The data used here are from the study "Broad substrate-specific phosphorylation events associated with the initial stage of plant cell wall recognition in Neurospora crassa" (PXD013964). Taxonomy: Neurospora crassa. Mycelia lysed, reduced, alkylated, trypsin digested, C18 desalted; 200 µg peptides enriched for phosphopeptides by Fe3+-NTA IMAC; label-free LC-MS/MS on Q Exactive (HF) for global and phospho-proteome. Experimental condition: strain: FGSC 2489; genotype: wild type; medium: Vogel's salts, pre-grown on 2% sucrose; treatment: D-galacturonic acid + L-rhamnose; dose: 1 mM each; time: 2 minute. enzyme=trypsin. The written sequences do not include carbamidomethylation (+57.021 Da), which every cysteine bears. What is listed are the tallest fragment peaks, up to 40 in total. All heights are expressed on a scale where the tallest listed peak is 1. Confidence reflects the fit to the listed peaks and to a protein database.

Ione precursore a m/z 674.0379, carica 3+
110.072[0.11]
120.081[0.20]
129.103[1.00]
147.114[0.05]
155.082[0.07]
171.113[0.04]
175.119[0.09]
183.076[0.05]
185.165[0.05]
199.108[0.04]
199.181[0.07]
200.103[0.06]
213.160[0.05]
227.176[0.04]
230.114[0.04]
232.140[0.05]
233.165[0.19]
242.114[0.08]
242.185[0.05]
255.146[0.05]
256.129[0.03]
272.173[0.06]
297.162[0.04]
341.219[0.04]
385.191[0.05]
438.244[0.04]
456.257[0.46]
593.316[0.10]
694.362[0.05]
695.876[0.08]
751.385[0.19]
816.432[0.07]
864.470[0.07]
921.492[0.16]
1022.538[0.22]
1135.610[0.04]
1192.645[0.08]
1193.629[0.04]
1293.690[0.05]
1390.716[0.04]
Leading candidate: FLKPGSPTGLTGLGTHPSPR [high, 99%]
Modified residues: none | Molecular formula: C91H146N26O26 | Theoretical neutral mass: 2019.0902 Da | Mass error: +0.8 ppm | Backbone bonds with an ion: 13 of 19 | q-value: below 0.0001 | Source protein: NADH-ubiquinone oxidoreductase 29.9 kDa subunit, mitochondrial (nuo-32, P24919) | Protein positions: 21-40 | Taxon: Neurospora crassa | Order not fixed by the main ion series: F1-K3, P4-S6, G9-L10, P17-S18
Fragment annotation:
y1 175.119
y2 272.173
y4 456.257
y5 593.316
y5++ 297.162
y6 694.362
y7 751.385
y8 864.470
y9 921.492
y10 1022.538
y12 1192.645
y13 1293.690
y14++ 695.876
y17++ 816.432
y2-NH3 255.146
y4-H2O 438.244
a2 233.165
internal-PG 155.082
internal-GL 171.113
internal-PT 199.108
internal-PGS 242.114
internal-LK 242.185
internal-PTG 256.129
H immonium 110.072
F immonium 120.081